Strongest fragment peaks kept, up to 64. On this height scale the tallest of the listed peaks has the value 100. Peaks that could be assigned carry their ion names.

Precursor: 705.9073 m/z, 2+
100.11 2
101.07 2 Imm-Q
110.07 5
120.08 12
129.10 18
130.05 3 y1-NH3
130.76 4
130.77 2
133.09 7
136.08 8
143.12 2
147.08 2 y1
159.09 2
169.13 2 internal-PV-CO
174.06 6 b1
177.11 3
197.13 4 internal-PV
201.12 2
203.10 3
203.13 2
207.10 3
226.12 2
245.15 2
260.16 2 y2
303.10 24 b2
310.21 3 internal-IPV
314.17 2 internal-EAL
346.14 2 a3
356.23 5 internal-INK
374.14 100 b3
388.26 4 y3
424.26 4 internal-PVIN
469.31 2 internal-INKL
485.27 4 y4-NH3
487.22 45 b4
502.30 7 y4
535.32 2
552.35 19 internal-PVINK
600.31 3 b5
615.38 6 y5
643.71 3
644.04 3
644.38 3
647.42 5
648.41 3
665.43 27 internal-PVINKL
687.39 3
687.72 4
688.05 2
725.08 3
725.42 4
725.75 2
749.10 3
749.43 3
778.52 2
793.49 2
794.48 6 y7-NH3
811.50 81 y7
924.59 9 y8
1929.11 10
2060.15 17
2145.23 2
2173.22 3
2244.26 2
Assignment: (+42.01)-MEALIPVINKLQ
ID confidence: 0.99
Alternative assignments: -
Mods: acetylation on the N-terminus
Share of listed intensity explained: 70%
Bond coverage: 10 of 11
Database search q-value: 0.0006
Protein: Dynamin-1-like protein (DNM1L, O00429)
Taxon: Homo sapiens
Order taken from the database: P6-V7

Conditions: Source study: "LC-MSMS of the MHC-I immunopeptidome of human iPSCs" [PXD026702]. The sample analysed here came from Homo sapiens. Conditions of this sample: strain: Fibro-iPSC; material: cells; treatment: untreated; extract: MHC class I immunoprecipitation (W6/32). Protease: none. Acquisition instrument: Q Exactive HF.